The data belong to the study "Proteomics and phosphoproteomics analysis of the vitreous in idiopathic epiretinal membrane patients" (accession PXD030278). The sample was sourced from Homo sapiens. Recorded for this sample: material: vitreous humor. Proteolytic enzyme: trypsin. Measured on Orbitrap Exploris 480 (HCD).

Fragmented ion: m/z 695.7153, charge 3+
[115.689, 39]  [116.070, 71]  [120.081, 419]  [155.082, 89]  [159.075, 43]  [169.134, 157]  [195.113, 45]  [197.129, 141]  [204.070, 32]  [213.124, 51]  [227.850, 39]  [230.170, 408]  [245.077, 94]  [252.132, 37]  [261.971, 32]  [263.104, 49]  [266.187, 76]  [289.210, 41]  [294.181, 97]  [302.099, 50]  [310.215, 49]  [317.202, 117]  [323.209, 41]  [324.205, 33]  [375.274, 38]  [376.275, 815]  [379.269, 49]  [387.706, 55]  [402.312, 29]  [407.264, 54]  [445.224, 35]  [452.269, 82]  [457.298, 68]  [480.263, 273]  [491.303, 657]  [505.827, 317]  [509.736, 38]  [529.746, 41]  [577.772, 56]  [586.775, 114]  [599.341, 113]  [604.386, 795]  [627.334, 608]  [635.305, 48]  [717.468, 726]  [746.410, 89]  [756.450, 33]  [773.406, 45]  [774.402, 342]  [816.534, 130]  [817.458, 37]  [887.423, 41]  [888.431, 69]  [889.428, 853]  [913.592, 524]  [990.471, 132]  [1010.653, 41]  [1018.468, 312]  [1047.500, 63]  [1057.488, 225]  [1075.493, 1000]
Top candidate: (+229.16)-SYFFDEGPPVLLDK(+229.16)
Confidence in the match: 99%
Modifications: a TMT 6/10/11-plex tag on the N-terminus and a TMT 6/10/11-plex tag on K14 | Theoretical neutral mass: 2084.1236 Da | Precursor error: +0.2 ppm | Matched intensity: 89% | Cleavages seen: 13 of 13 | Source protein: Retinol-binding protein 3 (RBP3, P10745) | Position in protein: 1097-1110 | Taxon: Homo sapiens | Order not fixed by the main ion series: none
Assignments: 120.081 -> F immonium, 155.082 -> internal-GP, 169.134 -> internal-PV-CO, 195.113 -> internal-PP, 197.129 -> internal-PV, 230.170 -> tag ion, 245.077 -> internal-DE, 252.132 -> internal-GPP, 263.104 -> internal-FD, 289.210 -> a1, 294.181 -> y3-NH3++, 302.099 -> internal-DEG, 310.215 -> internal-PVL, 317.202 -> b1, 376.275 -> y1, 407.264 -> internal-PPVL, 452.269 -> a2, 457.298 -> y6++, 480.263 -> b2, 491.303 -> y2, 505.827 -> y7++, 599.341 -> a3, 604.386 -> y3, 627.334 -> b3, 717.468 -> y4, 746.410 -> a4, 774.402 -> b4, 816.534 -> y5, 889.428 -> b5, 913.592 -> y6, 990.471 -> a6, 1010.653 -> y7, 1018.468 -> b6, 1047.500 -> a7, 1057.488 -> b7-H2O, 1075.493 -> b7